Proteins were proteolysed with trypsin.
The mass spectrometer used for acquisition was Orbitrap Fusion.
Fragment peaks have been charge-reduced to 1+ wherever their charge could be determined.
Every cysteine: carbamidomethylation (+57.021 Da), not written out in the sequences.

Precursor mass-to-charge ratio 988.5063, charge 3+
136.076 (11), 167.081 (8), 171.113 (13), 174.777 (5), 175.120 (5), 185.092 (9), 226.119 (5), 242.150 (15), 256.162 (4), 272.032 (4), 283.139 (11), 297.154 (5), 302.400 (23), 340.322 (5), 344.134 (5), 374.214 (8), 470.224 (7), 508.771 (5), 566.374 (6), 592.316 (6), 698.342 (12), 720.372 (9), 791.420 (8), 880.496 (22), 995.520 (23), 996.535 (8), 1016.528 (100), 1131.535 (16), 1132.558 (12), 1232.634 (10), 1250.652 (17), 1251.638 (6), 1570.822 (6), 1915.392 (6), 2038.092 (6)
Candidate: LGFAVAHAIDPSAPSVADLDPQAQAFAQR, strong
PTMs: none; Theoretical neutral mass: 2962.4937 Da; Bond coverage: 11 of 28; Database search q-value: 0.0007; Measured neutral mass: 2962.497 Da
Peak labels: int. PS-H2O (167.08); b(2) (171.11); y(1) (175.12); int. PS (185.09); int. PQ (226.12); int. AVA (242.15); int. PQA (297.15); y(3) (374.21); int. PSVAD (470.22); y(9)^2+ (508.77); y(5) (592.32); y(6) (720.37); y(7) (791.42); b(9) (880.50); b(10) (995.52); y(9) (1016.53); y(10) (1131.54); b(13)-H2O (1232.63); b(13) (1250.65)